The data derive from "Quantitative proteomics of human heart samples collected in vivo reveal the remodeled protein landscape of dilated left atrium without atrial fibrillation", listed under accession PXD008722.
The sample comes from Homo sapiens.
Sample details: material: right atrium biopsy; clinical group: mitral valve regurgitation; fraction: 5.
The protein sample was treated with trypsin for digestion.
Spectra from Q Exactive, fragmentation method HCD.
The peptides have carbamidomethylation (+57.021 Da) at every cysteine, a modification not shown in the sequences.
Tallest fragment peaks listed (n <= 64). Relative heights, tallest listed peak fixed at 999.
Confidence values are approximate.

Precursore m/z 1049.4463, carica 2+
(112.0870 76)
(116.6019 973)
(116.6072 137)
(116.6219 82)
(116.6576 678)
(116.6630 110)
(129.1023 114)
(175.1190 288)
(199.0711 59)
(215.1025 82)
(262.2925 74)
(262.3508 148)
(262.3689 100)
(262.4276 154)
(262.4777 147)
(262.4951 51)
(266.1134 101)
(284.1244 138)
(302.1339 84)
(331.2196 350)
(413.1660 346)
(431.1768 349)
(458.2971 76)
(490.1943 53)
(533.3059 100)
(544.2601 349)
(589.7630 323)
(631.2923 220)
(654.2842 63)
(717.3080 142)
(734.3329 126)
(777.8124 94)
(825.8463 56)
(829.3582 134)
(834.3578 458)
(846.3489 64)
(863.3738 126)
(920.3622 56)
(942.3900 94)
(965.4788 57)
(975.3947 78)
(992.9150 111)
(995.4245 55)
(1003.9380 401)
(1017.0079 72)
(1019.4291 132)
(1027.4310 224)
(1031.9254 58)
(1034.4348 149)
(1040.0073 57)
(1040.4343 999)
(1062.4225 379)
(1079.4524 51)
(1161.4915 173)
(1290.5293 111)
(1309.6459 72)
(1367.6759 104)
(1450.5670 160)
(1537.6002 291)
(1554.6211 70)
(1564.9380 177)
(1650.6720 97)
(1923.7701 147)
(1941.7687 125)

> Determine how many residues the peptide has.
Residue count: 17.

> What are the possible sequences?
[Acetyl]-ATSELSCEVSEENCERR
How sure: 99%
Close rivals: none

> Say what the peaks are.
y(1): 175.12
y(2): 331.22
y(5): 734.33
y(6): 863.37
y(8): 1079.45
y(9)^2: 589.76
y(10)^2: 654.28
y(12): 1554.62
y(12)^2: 777.81
y(13)^2: 834.36
y(15)^2: 942.39
y(16)^2: 992.92
b(2): 215.10
b(3): 302.13
b(4): 431.18
b(5): 544.26
b(6): 631.29
b(8): 920.36
b(9): 1019.43
b(16): 1923.77
y(5)-NH3: 717.31
y(6)-NH3: 846.35
y(7)-NH3: 975.39
y(8)-NH3: 1062.42
y(9)-NH3: 1161.49
y(10)-NH3: 1290.53
y(11)-NH3: 1450.57
y(12)-NH3: 1537.60
y(13)-NH3: 1650.67
y(13)-NH3^2: 825.85
b(3)-H2O: 284.12
b(4)-H2O: 413.17
parent-H2O^2: 1040.43
internal ELSC: 490.19
imm R-NH3: 112.09

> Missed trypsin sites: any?
1 in total, after R16.

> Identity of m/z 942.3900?
Ion: y(15)^2. m/z: 942.3900. Corresponds to the last 15 residues (SELSCEVSEENCERR), charge 2+.

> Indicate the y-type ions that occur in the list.
y1, y2, y5, y6, y8, y9, y10, y12, y13, y15 and y16.